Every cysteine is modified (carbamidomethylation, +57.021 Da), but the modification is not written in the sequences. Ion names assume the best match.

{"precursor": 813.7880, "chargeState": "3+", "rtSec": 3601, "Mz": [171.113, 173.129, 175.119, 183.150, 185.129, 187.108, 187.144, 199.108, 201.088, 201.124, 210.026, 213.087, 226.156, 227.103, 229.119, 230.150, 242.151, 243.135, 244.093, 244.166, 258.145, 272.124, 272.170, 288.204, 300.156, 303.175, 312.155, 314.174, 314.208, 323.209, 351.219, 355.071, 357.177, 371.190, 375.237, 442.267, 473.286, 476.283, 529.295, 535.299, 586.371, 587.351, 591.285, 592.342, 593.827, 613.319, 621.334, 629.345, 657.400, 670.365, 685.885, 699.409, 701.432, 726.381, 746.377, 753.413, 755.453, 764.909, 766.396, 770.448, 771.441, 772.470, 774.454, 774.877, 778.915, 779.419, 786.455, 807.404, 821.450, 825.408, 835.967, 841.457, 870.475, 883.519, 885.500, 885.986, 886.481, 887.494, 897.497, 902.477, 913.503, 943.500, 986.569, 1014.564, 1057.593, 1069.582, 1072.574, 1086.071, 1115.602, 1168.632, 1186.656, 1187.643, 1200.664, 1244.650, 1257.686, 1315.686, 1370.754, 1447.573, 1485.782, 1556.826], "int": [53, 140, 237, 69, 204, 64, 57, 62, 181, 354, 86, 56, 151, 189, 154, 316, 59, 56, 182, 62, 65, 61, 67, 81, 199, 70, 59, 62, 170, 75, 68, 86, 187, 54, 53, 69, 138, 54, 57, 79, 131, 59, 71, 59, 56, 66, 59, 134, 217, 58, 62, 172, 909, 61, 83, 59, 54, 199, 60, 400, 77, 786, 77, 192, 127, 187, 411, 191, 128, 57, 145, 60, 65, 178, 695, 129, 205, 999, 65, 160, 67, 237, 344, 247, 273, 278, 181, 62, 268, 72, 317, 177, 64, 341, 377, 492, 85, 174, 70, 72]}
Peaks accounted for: int. AV = 171.113, int. TV-CO = 173.129, y1 = 175.119, b2 = 185.129, int. AE = 201.088, int. TV = 201.124, int. PK = 226.156, int. DL = 229.119, int. TK = 230.150, int. QL = 242.151, int. DQ = 244.093, int. AEA = 272.124, int. IAD = 300.156, int. LAE = 314.174, y6++ = 351.219, int. DQL = 357.177, int. ADLA = 371.190, y3 = 375.237, b8++ = 442.267, y4 = 476.283, b5 = 529.295, b10++ = 535.299, y5-H2O = 586.371, y5-NH3 = 587.351, y11++ = 593.827, y12++ = 629.345, y13++ = 685.885, y6 = 701.432, b7-NH3 = 753.413, y7-NH3 = 755.453, b7 = 770.448, y7 = 772.470, y15++ = 778.915, y15++ isotope = 779.419, y8-NH3 = 870.475, b8 = 883.519, y8 = 887.494, y9 = 986.569, y10 = 1057.593, b10 = 1069.582, y11-H2O = 1168.632, y11 = 1186.656, y12 = 1257.686, y13 = 1370.754, y14 = 1485.782, y15 = 1556.826
Ranked matches:
* AITKDQLIADLAEAVDAPKTTVR | 0.99
Modifications: none
Molecular formula: C106H183N29O36
Monoisotopic mass: 2438.3381 Da
Precursor error: +1.7 ppm
Bonds covered: 16 of 22
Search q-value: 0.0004
Observed mass: 2438.342 Da

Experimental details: The proteins underwent trypsin digestion. Which instrument and fragmentation? Q Exactive HF and HCD.